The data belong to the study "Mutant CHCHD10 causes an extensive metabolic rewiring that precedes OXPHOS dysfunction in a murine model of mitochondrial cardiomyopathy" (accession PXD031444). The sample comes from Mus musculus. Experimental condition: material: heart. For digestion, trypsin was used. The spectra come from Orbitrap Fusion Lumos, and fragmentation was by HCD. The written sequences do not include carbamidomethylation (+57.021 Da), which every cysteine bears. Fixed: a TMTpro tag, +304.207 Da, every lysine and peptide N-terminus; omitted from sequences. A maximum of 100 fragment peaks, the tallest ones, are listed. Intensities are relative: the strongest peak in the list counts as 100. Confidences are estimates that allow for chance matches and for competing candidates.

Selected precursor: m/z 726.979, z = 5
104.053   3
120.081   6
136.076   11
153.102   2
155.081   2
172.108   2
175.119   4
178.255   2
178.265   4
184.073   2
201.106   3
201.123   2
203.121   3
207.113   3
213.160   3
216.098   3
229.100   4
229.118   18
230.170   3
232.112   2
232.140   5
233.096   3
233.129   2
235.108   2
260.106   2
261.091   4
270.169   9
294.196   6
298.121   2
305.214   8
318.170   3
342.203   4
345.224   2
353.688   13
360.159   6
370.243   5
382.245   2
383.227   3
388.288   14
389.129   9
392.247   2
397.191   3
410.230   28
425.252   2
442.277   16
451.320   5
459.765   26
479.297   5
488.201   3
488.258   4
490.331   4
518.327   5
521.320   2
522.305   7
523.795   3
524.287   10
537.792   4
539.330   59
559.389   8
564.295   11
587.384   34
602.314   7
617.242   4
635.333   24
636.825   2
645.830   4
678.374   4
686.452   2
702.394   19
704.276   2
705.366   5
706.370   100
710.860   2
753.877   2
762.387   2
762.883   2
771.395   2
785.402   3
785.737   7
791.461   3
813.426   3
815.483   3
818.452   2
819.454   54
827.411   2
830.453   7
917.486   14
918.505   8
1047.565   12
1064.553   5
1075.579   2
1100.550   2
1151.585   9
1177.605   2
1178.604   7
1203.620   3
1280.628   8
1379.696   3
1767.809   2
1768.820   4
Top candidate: SGDAAIVEMVPGKPMCVESFSQYPPLGR
Confidence: very high
Modifications: only the fixed ones | Calculated mass: 3629.8541 Da | Intensity explained: 72% | Cleavages seen: 21 of 27 | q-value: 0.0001
Peak labels: 706.370 = b5, 539.330 = y5, 819.454 = b6, 587.384 = int(PGK), 635.333 = b4, 702.394 = y6, 229.118 = int(VE), 442.277 = y4, 917.486 = y8, 1047.565 = b8, 564.295 = b3, 136.076 = imm Y, 1151.585 = y10, 270.169 = y5(2+), 389.129 = int(PMC), 305.214 = whole tag, 1280.628 = y11, 830.453 = y7, 522.305 = y5-17, 785.737 = y18(3+) iso1, 1178.604 = b9, 360.159 = int(VEM), 120.081 = imm F, 1064.553 = y9, 232.140 = y2, 678.374 = a5, 229.100 = int(PM), 617.242 = int(PMCVE), 1768.820 = y15 iso1, 342.203 = int(IVE), 175.119 = y1, 261.091 = int(EM), 490.331 = int(GK), 488.201 = int(PMCV), 815.483 = int(PGKPM), 201.106 = int(PM-28), 233.096 = int(EM-28), 216.098 = int(SQ), 104.053 = imm M, 213.160 = int(IV), 1379.696 = y12, 791.461 = a6, 785.402 = y18(3+), 813.426 = y7-17, 207.113 = int(SF-28), 232.112 = int(CV-28), 1767.809 = y15, 1177.605 = y18(2+), 201.123 = int(VE-28), 345.224 = y3, 425.252 = y4-17, 155.081 = int(PG), 686.452 = int(VPGK), 260.106 = int(CV), 235.108 = int(SF), 704.276 = int(PMCVES), 392.247 = b1